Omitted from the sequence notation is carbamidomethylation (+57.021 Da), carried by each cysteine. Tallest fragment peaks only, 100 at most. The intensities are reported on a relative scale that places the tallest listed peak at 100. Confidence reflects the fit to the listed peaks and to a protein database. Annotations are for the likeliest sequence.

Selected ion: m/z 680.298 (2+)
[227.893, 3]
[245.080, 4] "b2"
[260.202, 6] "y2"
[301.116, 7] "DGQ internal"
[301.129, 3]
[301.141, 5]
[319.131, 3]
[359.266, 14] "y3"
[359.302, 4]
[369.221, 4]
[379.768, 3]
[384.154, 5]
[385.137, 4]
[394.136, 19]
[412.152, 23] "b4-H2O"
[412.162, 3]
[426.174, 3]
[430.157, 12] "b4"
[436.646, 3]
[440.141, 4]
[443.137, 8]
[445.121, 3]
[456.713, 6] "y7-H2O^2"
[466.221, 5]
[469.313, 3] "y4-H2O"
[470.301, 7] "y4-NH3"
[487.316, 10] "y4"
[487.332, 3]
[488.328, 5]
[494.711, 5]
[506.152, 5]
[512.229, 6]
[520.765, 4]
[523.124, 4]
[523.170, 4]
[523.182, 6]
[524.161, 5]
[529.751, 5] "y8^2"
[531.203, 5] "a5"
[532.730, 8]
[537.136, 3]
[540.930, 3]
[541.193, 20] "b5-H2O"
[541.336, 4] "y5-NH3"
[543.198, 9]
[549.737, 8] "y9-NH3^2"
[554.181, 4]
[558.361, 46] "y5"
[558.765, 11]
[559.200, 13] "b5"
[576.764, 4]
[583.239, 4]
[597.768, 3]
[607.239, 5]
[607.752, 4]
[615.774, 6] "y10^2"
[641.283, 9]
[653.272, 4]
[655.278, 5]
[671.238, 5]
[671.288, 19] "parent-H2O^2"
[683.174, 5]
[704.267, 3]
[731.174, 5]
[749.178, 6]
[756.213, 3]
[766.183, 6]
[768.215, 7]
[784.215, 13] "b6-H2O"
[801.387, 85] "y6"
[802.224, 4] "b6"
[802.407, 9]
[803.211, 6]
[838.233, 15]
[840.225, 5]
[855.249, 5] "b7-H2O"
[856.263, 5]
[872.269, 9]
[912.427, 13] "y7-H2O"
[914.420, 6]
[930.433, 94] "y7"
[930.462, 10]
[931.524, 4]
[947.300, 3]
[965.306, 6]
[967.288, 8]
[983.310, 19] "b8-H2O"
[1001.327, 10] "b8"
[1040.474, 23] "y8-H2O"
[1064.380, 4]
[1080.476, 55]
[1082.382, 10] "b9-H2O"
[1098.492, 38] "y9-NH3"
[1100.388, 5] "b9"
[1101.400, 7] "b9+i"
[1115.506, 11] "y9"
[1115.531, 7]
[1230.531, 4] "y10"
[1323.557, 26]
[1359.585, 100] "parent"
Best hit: EDGQEY[+79.9663]AQVIK
Confidence: confident
Mods: phosphorylation on Y6 | Calculated mass: 1358.5755 Da | Matched intensity: 61% | Precursor neutral mass: 1358.581 Da | Residues the ladder does not order: I10-K11

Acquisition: Source species: Homo sapiens. Sample conditions: strain: HEK293T; material: cell lysate; extract: TiO2 phosphopeptide enrichment. The proteins underwent trypsin digestion.